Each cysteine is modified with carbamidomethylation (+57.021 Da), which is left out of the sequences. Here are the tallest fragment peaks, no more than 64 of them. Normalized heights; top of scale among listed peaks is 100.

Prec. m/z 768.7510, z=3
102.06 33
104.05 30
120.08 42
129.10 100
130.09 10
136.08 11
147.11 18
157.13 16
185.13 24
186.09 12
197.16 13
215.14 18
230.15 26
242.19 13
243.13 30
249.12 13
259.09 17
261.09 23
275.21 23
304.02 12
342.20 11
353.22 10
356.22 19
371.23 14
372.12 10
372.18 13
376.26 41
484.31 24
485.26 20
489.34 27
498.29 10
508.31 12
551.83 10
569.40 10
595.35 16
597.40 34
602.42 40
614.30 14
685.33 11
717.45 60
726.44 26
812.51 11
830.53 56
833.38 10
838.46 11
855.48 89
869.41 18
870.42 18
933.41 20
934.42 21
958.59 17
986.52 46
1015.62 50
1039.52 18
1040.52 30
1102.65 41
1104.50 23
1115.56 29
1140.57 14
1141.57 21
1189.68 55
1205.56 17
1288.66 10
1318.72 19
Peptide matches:
  KLEIIEEMESSGQIDLLTKK, probability 99%
Molecular formula: C100H174N24O35S | Precursor error: +0.8 ppm | Intensity explained: 73% | Backbone bonds with an ion: 18 of 19 | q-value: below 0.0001 | Species: Helicobacter cinaedi
Fragment assignments: 102.06 = Imm-E, 104.05 = Imm-M, 129.10 = y1-H2O, 130.09 = y1-NH3, 147.11 = y1, 186.09 = int. GQ, 215.14 = int. LT, 230.15 = int. TK, 242.19 = b2, 243.13 = int. LE, 259.09 = int. EE, 261.09 = int. EM, 275.21 = y2, 342.20 = int. IDL, 353.22 = b3-H2O, 356.22 = int. LEI, 371.23 = b3, 372.18 = int. IEE, 376.26 = y3, 484.31 = b4, 485.26 = b8-NH3++, 489.34 = y4, 508.31 = y9++, 551.83 = y10++, 569.40 = a5, 595.35 = y11++, 597.40 = b5, 602.42 = y5, 717.45 = y6, 726.44 = b6, 830.53 = y7, 855.48 = b7, 958.59 = y8, 986.52 = b8, 1015.62 = y9, 1102.65 = y10, 1115.56 = b9, 1189.68 = y11, 1318.72 = y12

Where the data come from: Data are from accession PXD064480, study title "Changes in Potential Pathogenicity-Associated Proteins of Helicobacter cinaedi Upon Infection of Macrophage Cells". Sample from Helicobacter cinaedi CCUG 18818 = ATCC BAA-847. The sample: strain: ATCC BAA-847. Digestion enzyme: trypsin. Spectra were acquired on Q Exactive HF.